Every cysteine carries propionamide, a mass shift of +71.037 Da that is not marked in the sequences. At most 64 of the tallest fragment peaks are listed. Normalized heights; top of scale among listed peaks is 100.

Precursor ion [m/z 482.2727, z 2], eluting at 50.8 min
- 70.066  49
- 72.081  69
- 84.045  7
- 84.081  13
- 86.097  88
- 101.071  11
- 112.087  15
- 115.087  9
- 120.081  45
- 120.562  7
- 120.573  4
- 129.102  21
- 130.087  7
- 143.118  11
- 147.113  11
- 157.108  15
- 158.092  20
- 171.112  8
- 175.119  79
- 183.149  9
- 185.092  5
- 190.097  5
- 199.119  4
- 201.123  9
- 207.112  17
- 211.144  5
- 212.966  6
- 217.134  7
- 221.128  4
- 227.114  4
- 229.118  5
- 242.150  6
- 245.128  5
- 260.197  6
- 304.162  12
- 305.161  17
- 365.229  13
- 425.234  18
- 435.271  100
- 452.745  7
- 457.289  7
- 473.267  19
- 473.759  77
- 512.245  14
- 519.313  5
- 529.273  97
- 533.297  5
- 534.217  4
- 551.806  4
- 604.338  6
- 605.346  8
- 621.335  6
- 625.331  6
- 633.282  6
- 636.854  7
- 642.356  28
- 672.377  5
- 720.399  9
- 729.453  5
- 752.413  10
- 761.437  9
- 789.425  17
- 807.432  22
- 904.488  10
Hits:
1. RSVADLFR, probability 99%
Modifications: none; Calculated monoisotopic mass: 962.5298 Da; Precursor mass error: +1.1 ppm; Intensity explained: 68%; Bond coverage: 6 of 7; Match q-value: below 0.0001; Precursor neutral mass: 962.531 Da; Residues whose order the peaks leave open: A4-D5
Assigned peaks: 72.081 = immonium V, 86.097 = immonium L/I, 112.087 = immonium R-NH3, 120.081 = immonium F, 143.118 = VA-CO internal, 157.108 = y1-H2O+, 158.092 = y1-NH3+, 171.112 = VA internal, 175.119 = y1+, 201.123 = DL-CO internal, 227.114 = b2-NH3+, 229.118 = DL internal, 305.161 = y2-NH3+, 435.271 = y3+, 473.267 = prec-H2O++, 473.759 = prec-NH3++, 512.245 = b5-NH3+, 529.273 = b5+, 621.335 = y5+, 625.331 = b6-NH3+, 642.356 = b6+, 720.399 = y6+, 789.425 = b7+, 807.432 = y7+

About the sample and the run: Organism of origin: Bos taurus. Recorded for this sample: strain: German Holstein; material: kidney cortex and medulla; medium: total mixed ration, 15% crude protein. Digestion was done with trypsin. The experiment used Q Exactive HF as its mass spectrometer.